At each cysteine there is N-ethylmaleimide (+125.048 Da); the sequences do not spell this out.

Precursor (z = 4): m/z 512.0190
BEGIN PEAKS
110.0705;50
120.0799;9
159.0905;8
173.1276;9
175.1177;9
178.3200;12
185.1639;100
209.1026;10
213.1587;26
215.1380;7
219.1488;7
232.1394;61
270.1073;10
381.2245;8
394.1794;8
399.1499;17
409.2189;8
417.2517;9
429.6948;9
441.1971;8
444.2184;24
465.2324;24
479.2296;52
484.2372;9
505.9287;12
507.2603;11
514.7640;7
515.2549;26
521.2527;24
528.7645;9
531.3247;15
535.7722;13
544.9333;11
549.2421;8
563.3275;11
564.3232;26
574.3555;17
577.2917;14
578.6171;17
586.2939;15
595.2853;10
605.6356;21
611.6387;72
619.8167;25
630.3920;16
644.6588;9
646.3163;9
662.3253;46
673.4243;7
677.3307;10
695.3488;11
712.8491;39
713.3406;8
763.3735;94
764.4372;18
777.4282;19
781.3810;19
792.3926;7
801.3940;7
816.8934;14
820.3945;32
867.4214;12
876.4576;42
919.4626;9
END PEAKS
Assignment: LVVTAHADGPAHLTFAPDGR
Certainty: confident
Other contenders: none found
Error: -1.0 ppm | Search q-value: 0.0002
Peaks accounted for:
110.0705: imm. H
120.0799: imm. F
175.1177: y1
185.1639: a2
209.1026: internal-AH
213.1587: b2
215.1380: internal-LT
232.1394: y2
270.1073: internal-DGP
409.2189: internal-VTAH
444.2184: y4
507.2603: y9++
515.2549: y5
521.2527: y15+++
544.9333: y16+++
578.6171: y17+++
611.6387: y18+++
619.8167: y12++
644.6588: y19+++
662.3253: y6
677.3307: y13++
712.8491: y14++
763.3735: y7
781.3810: y15++
816.8934: y16++
867.4214: y17++
876.4576: y8

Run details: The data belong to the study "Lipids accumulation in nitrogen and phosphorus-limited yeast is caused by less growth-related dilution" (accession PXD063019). Species listed for the study: Yarrowia lipolytica and Rhodotorula toruloides. Experimental condition: strain: IFO0880; material: cells; method: label-free data-dependent acquisition, Orbitrap Fusion Lumos. Proteins were proteolysed with trypsin. Peptides were fragmented with HCD.